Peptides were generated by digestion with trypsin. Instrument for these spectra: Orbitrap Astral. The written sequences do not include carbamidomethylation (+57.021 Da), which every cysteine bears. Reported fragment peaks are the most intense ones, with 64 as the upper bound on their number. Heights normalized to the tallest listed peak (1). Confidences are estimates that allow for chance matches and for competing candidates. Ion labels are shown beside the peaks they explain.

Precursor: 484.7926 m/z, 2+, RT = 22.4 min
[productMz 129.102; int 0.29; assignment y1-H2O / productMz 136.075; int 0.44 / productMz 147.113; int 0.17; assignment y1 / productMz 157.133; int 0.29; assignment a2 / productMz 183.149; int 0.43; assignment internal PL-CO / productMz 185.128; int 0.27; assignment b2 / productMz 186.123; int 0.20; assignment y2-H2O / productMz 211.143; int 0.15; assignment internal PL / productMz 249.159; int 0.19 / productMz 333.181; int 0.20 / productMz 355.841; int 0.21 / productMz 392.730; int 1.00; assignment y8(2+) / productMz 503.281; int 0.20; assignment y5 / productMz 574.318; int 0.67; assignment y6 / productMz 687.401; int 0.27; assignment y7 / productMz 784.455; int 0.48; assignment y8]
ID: IAPLAGIEGK
Certainty: 50%
Competing matches: LAPLAGIEGK (prob. 50%)
These differ only by I and L, which have the same mass.
Neutral mass: 967.571 Da